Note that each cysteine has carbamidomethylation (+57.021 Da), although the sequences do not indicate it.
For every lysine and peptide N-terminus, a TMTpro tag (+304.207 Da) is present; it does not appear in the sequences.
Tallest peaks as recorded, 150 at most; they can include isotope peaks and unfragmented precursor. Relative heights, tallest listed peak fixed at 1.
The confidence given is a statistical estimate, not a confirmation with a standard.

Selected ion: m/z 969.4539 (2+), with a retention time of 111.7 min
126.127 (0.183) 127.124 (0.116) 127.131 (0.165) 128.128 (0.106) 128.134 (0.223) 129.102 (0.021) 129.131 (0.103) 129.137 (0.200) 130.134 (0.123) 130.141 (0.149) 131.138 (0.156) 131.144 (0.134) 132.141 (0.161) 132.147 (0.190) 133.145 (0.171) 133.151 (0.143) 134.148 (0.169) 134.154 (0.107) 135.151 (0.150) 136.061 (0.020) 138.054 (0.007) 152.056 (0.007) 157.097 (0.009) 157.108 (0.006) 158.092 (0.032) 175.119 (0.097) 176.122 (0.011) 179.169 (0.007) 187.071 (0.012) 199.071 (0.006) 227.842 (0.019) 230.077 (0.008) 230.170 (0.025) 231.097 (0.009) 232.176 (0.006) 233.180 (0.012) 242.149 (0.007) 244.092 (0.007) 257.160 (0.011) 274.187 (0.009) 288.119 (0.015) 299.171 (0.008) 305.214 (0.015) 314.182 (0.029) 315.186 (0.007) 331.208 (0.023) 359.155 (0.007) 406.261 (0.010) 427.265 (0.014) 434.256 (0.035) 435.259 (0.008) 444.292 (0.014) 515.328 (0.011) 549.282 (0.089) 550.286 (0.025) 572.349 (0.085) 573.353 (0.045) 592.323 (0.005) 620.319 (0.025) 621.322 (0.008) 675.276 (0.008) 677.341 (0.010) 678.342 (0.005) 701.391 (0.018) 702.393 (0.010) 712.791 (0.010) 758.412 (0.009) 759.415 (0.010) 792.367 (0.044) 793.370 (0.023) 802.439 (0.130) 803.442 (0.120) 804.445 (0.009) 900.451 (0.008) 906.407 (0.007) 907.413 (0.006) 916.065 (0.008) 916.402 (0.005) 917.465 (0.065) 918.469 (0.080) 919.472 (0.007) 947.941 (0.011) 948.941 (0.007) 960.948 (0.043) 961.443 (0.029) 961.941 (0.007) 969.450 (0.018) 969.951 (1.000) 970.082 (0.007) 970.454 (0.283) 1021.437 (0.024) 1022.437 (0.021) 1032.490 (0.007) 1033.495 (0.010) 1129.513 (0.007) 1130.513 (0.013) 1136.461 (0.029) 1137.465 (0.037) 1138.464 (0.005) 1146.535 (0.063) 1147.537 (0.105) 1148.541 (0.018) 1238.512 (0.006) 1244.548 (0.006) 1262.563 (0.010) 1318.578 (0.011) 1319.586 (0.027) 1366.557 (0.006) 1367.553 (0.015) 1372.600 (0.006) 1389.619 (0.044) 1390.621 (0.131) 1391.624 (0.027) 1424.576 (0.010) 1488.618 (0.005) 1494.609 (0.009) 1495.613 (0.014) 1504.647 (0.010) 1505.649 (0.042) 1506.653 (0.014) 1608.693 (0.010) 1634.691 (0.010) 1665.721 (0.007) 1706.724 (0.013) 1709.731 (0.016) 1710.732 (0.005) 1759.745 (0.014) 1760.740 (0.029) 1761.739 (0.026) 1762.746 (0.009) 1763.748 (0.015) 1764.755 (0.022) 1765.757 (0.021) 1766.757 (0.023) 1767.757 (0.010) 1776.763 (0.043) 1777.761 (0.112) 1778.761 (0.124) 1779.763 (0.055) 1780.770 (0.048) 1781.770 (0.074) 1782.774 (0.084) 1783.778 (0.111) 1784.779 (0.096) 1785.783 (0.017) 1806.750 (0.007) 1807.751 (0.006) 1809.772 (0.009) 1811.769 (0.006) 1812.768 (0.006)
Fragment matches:
175.119,y(1) +R
274.187,y(2) +V
331.208,y(3) +G
444.292,y(4) +I
515.328,y(5) +A
572.349,y(6) +G
701.391,y(7) +E
802.439,y(8) +T
917.465,y(9) +D
1032.490,y(10) +D
1146.535,y(11) +N
1318.578,y(13) +GD
1389.619,y(14) +A
1504.647,y(15) +D
434.256,b(1) +E
549.282,b(2) +D
620.319,b(3) +A
677.341,b(4) +G
792.367,b(5) +D
906.407,b(6) +N
1021.437,b(7) +D
1136.461,b(8) +D
1366.557,b(10) +TE
1494.609,b(12) +GA
157.108,y(1)-H2O
158.092,y(1)-NH3
257.160,y(2)-NH3
314.182,y(3)-NH3
427.265,y(4)-NH3
1129.513,y(11)-NH3
1372.600,y(14)-NH3
406.261,a(1)
592.323,a(3)
969.450,prec^2+
129.102,GV-CO internal
157.097,GV internal
187.071,DA internal
230.077,DN internal
231.097,TE internal
242.149,GAI internal
244.092,DAG internal
288.119,TEG internal
299.171,GAIG internal
359.155,TEGA internal
305.214,tag ion
126.127,reporter
127.124,reporter
127.131,reporter
128.128,reporter
128.134,reporter
129.131,reporter
129.137,reporter
130.134,reporter
130.141,reporter
131.138,reporter
131.144,reporter
132.141,reporter
132.147,reporter
133.145,reporter
133.151,reporter
134.148,reporter
134.154,reporter
135.151,reporter
176.122,y(1) isotope
315.186,y(3)-NH3 isotope
435.259,b(1) isotope
550.286,b(2) isotope
573.353,y(6) isotope
621.322,b(3) isotope
678.342,b(4) isotope
702.393,y(7) isotope
793.370,b(5) isotope
803.442,y(8) isotope
804.445,y(8) 2nd isotope
907.413,b(6) isotope
1022.437,b(7) isotope
1137.465,b(8) isotope
1138.464,b(8) 2nd isotope
1495.613,b(12) isotope
Shortlist:
#1 EDAGDNDDTEGAIGVR	almost certain
Formula: C71[13C]7H125N21[15N]2O34 | Share of listed intensity explained: 58% | Source protein: Probable ATP-dependent RNA helicase DDX47 (DDX47, Q9H0S4) | Protein positions: 426-441 | Organism: Homo sapiens

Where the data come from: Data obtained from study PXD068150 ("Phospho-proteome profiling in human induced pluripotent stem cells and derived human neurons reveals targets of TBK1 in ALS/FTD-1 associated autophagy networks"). Organism of origin: Homo sapiens. Experimental condition: method: TMTpro 18-plex, Orbitrap HCD MS2. Digestion: trypsin. Acquired with HCD fragmentation.